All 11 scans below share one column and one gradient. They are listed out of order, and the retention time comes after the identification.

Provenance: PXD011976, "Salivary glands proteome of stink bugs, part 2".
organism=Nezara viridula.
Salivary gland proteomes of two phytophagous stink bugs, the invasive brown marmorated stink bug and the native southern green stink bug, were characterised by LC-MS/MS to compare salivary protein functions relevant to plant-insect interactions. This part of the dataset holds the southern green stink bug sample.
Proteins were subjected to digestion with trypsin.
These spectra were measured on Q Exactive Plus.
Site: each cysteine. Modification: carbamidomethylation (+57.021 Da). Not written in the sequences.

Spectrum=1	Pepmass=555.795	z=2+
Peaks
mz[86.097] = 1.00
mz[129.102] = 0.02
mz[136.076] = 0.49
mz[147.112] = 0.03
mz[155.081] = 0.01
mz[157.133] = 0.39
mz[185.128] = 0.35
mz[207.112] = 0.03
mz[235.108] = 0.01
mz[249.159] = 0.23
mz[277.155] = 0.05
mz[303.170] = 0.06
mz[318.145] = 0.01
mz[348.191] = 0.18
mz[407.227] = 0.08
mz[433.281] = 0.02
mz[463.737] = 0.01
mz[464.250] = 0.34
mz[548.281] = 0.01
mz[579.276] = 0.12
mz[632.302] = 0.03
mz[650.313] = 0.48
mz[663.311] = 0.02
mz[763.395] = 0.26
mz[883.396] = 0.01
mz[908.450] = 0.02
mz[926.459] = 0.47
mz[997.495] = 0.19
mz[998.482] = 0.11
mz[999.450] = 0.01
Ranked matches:
1. IAYIADGPYK (99%)
Matched peaks:
86.097: imm(L/I)
136.076: imm(Y)
650.313: y6
926.459: y8
157.133: a2
185.128: b2
464.250: y4
763.395: y7
249.159: internal-YI-CO
997.495: y9
348.191: b3
579.276: y5
407.227: y3
277.155: internal-YI
147.112: y1
207.112: internal-AY-CO
632.302: y6-H2O
908.450: y8-H2O
129.102: y1-H2O
155.081: internal-GP
318.145: internal-GPY
235.108: internal-AY
463.737: y8++
tR = 26.9 min

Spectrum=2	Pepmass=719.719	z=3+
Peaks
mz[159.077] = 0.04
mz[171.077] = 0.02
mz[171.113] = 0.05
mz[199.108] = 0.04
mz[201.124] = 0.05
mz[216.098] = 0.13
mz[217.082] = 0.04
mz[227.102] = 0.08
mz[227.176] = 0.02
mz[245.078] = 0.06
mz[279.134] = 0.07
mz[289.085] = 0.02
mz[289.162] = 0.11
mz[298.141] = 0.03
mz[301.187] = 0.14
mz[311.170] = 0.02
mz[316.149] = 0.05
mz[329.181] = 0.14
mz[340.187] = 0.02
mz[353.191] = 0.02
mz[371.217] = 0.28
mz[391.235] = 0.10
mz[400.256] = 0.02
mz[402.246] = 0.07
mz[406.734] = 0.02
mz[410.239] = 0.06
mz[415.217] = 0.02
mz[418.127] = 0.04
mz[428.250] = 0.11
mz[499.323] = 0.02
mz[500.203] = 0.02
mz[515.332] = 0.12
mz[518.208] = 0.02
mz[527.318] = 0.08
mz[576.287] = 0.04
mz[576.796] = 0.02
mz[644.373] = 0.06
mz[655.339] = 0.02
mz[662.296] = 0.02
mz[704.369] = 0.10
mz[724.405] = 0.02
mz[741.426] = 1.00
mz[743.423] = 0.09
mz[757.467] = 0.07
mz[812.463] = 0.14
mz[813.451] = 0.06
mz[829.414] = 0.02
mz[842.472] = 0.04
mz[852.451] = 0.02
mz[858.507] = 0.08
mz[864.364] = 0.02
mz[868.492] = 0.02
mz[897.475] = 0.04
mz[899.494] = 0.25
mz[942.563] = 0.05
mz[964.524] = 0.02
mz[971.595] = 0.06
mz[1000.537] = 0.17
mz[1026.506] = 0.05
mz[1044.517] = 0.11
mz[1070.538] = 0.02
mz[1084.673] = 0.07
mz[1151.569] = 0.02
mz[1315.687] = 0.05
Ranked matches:
1. SAGIVVSEVSDLTSAPEILGGR (99%)
Matched peaks:
741.426: y7
371.217: y7++
899.494: y9
1000.537: y10
329.181: b4
301.187: a4
812.463: y8
216.098: b3
515.332: y5
289.162: y3
1044.517: b11
428.250: b5
527.318: b6
227.102: internal-PE
402.246: y4
644.373: y6
410.239: b5-H2O
1026.506: b11-H2O
1315.687: y13
171.113: internal-GI
316.149: internal-VSE
159.077: b2
199.108: internal-PE-CO
217.082: internal-SE
298.141: internal-APE
340.187: internal-PEI
400.256: a5
311.170: b4-H2O
415.217: internal-VVSE
499.323: a6
406.734: y8++
227.176: internal-IL
724.405: y7-NH3
tR = 51.5 min

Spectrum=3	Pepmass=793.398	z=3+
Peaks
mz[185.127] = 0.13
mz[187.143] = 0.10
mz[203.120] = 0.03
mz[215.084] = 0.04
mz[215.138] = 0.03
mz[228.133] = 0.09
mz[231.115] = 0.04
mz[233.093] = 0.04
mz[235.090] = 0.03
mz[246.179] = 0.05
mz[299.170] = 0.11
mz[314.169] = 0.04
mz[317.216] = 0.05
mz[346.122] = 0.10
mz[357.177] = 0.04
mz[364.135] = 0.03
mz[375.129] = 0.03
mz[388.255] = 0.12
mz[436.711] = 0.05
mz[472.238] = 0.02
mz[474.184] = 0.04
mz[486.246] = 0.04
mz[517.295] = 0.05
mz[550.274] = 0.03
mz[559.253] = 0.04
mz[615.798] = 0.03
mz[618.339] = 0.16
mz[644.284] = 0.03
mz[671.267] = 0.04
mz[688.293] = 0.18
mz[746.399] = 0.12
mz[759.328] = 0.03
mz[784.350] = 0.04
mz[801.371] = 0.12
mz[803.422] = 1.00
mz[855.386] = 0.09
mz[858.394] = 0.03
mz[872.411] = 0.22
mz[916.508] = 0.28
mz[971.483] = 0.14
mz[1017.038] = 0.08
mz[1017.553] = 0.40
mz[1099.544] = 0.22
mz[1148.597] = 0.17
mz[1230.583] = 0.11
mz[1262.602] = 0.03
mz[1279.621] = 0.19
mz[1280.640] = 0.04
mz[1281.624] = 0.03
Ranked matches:
1. LAEMNEIAVQMMTLGQTEAAVK (99%)
Matched peaks:
803.422: y8
1017.553: y10
916.508: y9
872.411: b8
1099.544: b10
1279.621: y12
688.293: b6
1148.597: y11
618.339: y6
971.483: b9
185.127: b2
801.371: b7
388.255: y4
746.399: y7
299.170: internal-AVQ
1230.583: b11
187.143: internal-TL-CO
346.122: internal-MMT-H2O
228.133: internal-VQ
855.386: b8-NH3
317.216: y3
246.179: y2
517.295: y5
784.350: b7-NH3
671.267: b6-NH3
314.169: b3
559.253: b5
357.177: internal-NEI
233.093: internal-MT
215.084: internal-MT-H2O
1262.602: y12-NH3
375.129: internal-EMN
215.138: internal-TL
364.135: internal-MMT
tR = 56.6 min

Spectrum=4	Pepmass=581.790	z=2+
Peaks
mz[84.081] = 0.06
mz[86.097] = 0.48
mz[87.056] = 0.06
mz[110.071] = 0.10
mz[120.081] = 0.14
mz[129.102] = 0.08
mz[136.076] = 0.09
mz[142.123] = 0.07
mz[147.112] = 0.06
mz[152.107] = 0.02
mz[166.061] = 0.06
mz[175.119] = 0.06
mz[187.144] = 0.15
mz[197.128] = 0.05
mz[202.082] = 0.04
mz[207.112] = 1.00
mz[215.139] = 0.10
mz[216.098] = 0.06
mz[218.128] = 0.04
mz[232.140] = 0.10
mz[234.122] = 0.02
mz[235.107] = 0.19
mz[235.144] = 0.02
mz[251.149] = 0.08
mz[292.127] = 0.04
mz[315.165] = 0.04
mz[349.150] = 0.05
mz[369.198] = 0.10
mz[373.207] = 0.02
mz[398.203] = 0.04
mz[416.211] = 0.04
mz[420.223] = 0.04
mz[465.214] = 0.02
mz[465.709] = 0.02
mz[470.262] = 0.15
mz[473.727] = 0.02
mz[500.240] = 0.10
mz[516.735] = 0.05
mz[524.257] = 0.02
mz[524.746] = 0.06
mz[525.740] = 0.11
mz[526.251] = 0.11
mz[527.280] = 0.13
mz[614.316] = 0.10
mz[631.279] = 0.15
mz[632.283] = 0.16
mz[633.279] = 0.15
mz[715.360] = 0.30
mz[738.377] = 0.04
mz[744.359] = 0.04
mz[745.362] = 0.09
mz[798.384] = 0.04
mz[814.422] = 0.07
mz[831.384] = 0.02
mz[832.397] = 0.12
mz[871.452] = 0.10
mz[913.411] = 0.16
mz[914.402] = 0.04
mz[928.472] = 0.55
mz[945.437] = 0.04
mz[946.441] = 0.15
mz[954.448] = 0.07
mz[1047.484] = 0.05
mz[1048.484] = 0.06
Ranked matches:
1. SFGGVTSGPPEK (99%)
Matched peaks:
207.112: a2
928.472: y10
715.360: y7
235.107: b2
470.262: y4
120.081: imm(F)
527.280: y5
871.452: y9
614.316: y6
129.102: y1-H2O
814.422: y8
84.081: imm(K-NH3)
147.112: y1
349.150: b4
292.127: b3
315.165: internal-GGVT
373.207: y3
Probably co-isolated: LTNSLMMHGR, 2+, precursor 580.29. Ions: y1 175.119, b2 215.139, y2 232.140, y3 369.198, b4 416.211, y4 500.240, y5 631.279, y6 744.359, y8 945.437
tR = 19.5 min

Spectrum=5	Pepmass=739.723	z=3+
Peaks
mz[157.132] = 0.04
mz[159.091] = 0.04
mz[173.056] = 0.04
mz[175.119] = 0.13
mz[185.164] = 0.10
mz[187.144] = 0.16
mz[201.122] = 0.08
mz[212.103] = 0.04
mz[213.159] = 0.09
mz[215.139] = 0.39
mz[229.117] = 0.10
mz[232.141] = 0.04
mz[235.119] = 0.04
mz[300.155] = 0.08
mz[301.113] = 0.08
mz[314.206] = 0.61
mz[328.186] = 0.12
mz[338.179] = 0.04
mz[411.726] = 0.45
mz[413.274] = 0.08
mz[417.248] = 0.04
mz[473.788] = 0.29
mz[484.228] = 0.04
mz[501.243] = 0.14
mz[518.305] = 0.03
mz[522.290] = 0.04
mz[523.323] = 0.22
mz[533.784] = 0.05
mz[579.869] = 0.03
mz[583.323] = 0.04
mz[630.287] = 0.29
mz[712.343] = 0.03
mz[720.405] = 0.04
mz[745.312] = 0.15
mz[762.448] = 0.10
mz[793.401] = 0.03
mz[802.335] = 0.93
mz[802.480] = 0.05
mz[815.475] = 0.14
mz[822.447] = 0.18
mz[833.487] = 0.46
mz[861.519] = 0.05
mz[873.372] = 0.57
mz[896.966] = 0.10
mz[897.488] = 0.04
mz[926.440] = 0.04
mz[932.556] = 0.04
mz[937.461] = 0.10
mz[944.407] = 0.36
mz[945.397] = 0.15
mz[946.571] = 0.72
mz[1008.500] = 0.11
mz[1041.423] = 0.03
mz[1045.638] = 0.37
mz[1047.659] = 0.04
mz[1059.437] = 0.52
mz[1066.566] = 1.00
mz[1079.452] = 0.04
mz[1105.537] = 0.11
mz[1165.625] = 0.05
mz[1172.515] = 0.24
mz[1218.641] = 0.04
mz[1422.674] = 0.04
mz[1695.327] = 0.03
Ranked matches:
1. ALPHVTTLLVIDAAGDEYYR (99%)
Matched peaks:
802.335: y6
946.571: b9
873.372: y7
1059.437: y9
833.487: b8
215.139: internal-TL
1045.638: b10
944.407: y8
473.788: b9++
630.287: y4
1172.515: y10
523.323: b10++
187.144: internal-TL-CO
745.312: y5
501.243: y3
815.475: b8-H2O
175.119: y1
328.186: internal-VID
1008.500: y18-NH3++
229.117: internal-ID
185.164: internal-LV-CO
213.159: internal-LV
300.155: internal-IDA
201.122: internal-VT
235.119: internal-PH
417.248: b8++
720.405: b7
338.179: y2
173.056: internal-GD
157.132: a2
1041.423: y9-H2O
579.869: b11++
518.305: b5
tR = 48.1 min

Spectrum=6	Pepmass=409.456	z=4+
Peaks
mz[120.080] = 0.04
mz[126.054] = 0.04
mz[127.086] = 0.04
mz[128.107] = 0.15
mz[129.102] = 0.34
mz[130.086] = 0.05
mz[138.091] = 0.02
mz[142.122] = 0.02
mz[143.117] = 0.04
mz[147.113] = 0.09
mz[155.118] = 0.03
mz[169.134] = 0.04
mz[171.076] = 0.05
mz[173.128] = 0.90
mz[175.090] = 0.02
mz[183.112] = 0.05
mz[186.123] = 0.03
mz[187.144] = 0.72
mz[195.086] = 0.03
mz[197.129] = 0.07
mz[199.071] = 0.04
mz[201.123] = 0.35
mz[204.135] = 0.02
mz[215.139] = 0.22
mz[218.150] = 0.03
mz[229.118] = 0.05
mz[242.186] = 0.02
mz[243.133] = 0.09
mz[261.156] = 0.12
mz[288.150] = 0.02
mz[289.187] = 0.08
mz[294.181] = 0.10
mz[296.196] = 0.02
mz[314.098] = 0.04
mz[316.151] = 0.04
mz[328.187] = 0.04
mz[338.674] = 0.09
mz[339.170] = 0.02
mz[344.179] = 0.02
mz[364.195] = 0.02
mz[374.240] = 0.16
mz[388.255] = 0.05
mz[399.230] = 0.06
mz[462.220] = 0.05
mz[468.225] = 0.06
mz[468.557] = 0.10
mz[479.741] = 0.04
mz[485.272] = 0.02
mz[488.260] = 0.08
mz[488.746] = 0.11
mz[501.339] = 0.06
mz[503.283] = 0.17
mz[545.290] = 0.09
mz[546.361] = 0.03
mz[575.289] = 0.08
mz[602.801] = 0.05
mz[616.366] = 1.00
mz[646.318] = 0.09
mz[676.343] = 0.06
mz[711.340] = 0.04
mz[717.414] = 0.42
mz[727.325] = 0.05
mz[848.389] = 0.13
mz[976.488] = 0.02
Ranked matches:
1. TLESDLKGDTSGHFK (99%)
Matched peaks:
187.144: a2
129.102: y1-H2O
215.139: b2
848.389: y8
488.746: y9++
294.181: y2
545.290: y10++
646.318: y12++
147.113: y1
338.674: y6++
488.260: y4
575.289: y5
197.129: b2-H2O
676.343: y6
130.086: y1-NH3
602.801: y11++
316.151: internal-SDL
479.741: y9-H2O++
120.080: imm(F)
976.488: y9
288.150: y5++
344.179: b3
tR = 23.5 min

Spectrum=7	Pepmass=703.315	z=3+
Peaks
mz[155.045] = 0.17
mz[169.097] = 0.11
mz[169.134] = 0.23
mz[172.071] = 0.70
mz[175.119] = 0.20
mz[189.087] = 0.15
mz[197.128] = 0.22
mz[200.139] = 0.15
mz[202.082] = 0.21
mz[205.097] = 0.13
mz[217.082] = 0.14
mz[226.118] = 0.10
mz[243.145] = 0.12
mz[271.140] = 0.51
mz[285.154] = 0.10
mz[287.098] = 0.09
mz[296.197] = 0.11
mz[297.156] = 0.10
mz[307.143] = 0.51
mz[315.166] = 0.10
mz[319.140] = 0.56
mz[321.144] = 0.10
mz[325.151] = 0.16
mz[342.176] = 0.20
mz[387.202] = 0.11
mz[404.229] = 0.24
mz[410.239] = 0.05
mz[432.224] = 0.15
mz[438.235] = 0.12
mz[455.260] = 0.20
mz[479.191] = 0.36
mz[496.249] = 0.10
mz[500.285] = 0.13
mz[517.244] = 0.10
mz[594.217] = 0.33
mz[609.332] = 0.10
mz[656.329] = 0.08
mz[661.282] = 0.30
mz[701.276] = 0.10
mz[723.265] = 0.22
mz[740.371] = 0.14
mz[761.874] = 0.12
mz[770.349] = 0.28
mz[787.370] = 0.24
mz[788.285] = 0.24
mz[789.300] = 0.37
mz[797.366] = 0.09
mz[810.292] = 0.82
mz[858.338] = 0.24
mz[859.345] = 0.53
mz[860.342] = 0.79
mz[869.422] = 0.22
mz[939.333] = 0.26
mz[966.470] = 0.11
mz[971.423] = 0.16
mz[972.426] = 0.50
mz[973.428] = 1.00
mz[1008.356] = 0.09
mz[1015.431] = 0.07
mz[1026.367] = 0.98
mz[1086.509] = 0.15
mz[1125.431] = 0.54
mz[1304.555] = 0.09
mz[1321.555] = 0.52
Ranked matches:
1. GNVALSNMPVVSESEDGDCK (99%)
Matched peaks:
1026.367: y9
810.292: y7
172.071: b2
1125.431: y10
1321.555: y12
307.143: y2
271.140: b3
479.191: y4
594.217: y5
661.282: y12++
770.349: b8-NH3
939.333: y8
787.370: b8
169.134: internal-PV-CO
197.128: internal-PV
723.265: y6
202.082: internal-SN
342.176: b4
455.260: b5
155.045: b2-NH3
325.151: b4-NH3
189.087: internal-SE-CO
217.082: internal-SE
243.145: a3
438.235: b5-NH3
296.197: internal-PVV
966.470: b10-NH3
315.166: internal-LSN
285.154: internal-NVA
297.156: internal-LSN-H2O
1008.356: y9-H2O
656.329: b7
Probably co-isolated: FGNILASCSYDR, 2+, precursor 701.82. Ions: y1 175.119, b2 205.097, b3 319.140, b4 432.224, y7 858.338, y8 971.423
tR = 32.0 min

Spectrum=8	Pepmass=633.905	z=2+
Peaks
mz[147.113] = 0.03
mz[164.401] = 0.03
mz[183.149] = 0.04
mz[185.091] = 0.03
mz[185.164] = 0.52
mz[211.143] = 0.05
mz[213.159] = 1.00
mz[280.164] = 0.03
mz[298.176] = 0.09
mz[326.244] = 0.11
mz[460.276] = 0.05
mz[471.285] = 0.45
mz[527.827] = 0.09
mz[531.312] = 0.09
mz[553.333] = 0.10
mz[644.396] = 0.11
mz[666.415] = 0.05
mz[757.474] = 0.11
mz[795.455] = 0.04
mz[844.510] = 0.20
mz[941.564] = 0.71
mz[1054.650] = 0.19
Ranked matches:
1. LVLPSLLAALEK (99%)
Matched peaks:
213.159: b2
941.564: y9
185.164: a2
471.285: y9++
844.510: y8
1054.650: y10
644.396: y6
326.244: b3
757.474: y7
553.333: internal-PSLLAA
298.176: internal-LPS
531.312: y5
527.827: y10++
460.276: y4
211.143: internal-LP
183.149: internal-LP-CO
280.164: internal-LPS-H2O
185.091: internal-PS
147.113: y1
tR = 60.0 min

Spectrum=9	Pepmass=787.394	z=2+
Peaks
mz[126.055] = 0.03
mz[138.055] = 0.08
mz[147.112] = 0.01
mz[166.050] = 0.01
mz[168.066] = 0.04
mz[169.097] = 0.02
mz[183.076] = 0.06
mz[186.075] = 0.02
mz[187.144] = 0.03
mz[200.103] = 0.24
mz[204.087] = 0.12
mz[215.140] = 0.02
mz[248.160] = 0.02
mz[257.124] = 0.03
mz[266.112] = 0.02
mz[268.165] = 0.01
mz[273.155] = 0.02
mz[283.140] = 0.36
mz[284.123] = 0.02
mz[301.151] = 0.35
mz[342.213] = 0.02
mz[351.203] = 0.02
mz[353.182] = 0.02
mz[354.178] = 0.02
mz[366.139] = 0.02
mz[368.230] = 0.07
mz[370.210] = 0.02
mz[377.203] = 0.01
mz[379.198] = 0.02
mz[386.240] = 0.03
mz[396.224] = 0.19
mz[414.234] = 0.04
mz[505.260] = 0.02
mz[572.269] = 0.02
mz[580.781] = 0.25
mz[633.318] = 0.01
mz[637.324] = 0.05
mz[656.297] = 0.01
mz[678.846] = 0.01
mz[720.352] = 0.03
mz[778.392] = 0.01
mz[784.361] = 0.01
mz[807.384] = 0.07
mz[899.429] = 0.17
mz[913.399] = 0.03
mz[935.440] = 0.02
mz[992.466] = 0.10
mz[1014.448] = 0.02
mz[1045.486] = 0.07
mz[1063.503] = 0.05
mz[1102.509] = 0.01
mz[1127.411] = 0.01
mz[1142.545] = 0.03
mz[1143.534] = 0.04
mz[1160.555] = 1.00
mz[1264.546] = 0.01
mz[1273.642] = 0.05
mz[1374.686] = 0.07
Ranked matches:
1. AQTLPAGQSSQQETK (99%)
Matched peaks:
1160.555: y11
283.140: b3-H2O
301.151: b3
580.781: y11++
200.103: b2
396.224: b4-H2O
992.466: y9
1374.686: y13
807.384: y7
1045.486: y10-H2O
183.076: b2-NH3
1063.503: y10
637.324: y12++
1273.642: y12
414.234: b4
1143.534: y11-NH3
257.124: internal-QQ
1142.545: y11-H2O
386.240: a4
720.352: y6
187.144: internal-TL-CO
284.123: b3-NH3
354.178: internal-PAGQ
248.160: y2
935.440: y8
505.260: y4
572.269: y11-NH3++
169.097: internal-PA
273.155: a3
215.140: internal-TL
377.203: y3
778.392: p-H2O++
147.112: y1
633.318: y5
678.846: y13-H2O++
tR = 13.2 min

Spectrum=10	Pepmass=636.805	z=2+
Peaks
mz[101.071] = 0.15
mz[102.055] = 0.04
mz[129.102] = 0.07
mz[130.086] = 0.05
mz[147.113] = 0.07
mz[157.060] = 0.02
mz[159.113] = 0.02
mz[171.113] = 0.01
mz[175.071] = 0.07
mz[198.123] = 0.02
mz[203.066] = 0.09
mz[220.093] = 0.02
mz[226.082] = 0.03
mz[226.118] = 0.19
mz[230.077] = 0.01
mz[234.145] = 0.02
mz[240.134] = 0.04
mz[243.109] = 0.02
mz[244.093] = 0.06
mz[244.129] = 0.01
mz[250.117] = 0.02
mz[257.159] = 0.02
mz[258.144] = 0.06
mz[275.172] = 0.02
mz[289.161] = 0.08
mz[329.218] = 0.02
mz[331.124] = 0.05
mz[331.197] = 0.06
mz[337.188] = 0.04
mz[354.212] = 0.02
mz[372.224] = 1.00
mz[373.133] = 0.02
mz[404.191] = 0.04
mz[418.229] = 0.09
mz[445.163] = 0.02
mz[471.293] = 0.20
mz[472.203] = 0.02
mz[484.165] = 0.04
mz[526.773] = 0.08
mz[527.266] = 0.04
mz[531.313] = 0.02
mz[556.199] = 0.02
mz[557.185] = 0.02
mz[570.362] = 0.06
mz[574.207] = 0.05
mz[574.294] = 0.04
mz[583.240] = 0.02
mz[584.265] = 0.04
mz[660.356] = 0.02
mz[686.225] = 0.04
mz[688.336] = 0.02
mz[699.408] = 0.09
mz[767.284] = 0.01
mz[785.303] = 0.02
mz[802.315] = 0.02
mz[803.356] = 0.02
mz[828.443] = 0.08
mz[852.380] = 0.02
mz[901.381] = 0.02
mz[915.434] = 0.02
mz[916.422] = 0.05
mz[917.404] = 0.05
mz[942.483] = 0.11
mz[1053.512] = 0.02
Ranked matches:
1. SDQNEEVVPQK (99%)
Matched peaks:
372.224: y3
471.293: y4
226.118: internal-PQ
101.071: imm(Q)
942.483: y8
699.408: y6
203.066: b2
828.443: y7
526.773: y9-H2O++
129.102: y1-H2O
147.113: y1
175.071: a2
570.362: y5
258.144: y2-NH3
244.093: internal-DQ
331.124: b3
574.207: b5
130.086: y1-NH3
527.266: y9-NH3++
686.225: b6-NH3
102.055: imm(E)
785.303: b7-NH3
373.133: internal-NEE
354.212: y3-H2O
243.109: internal-QN
472.203: internal-NEEV
557.185: b5-NH3
275.172: y2
802.315: b7
257.159: y2-H2O
901.381: b8
1053.512: y9-NH3
445.163: b4
556.199: b5-H2O
198.123: internal-PQ-CO
tR = 13.9 min

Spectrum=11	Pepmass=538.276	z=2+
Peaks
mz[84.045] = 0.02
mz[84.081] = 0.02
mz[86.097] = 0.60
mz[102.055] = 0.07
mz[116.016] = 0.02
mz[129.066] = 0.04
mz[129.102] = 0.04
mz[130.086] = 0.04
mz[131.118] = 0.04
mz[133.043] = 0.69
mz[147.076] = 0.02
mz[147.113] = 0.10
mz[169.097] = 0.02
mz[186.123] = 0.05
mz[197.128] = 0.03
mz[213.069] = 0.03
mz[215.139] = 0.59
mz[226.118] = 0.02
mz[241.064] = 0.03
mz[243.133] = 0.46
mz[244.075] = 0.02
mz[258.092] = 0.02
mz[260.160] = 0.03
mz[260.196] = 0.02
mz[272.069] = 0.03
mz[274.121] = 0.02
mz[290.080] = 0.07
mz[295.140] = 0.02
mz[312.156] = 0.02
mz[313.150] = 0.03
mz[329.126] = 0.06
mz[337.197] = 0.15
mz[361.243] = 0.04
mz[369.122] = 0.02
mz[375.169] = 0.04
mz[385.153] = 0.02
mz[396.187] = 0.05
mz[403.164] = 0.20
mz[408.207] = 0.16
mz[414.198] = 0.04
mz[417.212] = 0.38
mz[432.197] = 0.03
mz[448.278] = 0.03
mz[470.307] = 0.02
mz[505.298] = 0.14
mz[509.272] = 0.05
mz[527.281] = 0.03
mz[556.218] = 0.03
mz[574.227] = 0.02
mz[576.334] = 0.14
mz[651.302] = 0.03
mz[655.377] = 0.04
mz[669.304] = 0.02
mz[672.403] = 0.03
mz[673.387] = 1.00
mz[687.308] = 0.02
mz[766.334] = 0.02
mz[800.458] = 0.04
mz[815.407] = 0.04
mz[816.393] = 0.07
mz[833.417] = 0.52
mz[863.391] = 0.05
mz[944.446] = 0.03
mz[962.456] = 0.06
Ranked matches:
1. LECPAGSTIK (99%)
Matched peaks:
673.387: y7
133.043: imm(C(cam))
86.097: imm(L/I)
215.139: a2
833.417: y8
243.133: b2
417.212: y8++
403.164: b3
408.207: y8-H2O++
337.197: y7++
576.334: y6
505.298: y5
147.113: y1
816.393: y8-NH3
102.055: imm(E)
290.080: internal-EC
962.456: y9
329.126: internal-CPA
129.102: y1-H2O
655.377: y7-H2O
815.407: y8-H2O
361.243: y3
375.169: a3
414.198: internal-PAGST
129.066: internal-AG
130.086: y1-NH3
272.069: internal-EC-H2O
527.281: internal-PAGSTI
448.278: y4
944.446: y9-H2O
313.150: internal-PAGS
84.045: imm(E-H2O)
385.153: b3-H2O
260.196: y2
169.097: internal-PA
84.081: imm(K-NH3)
226.118: internal-PAG
258.092: internal-CP
tR = 17.3 min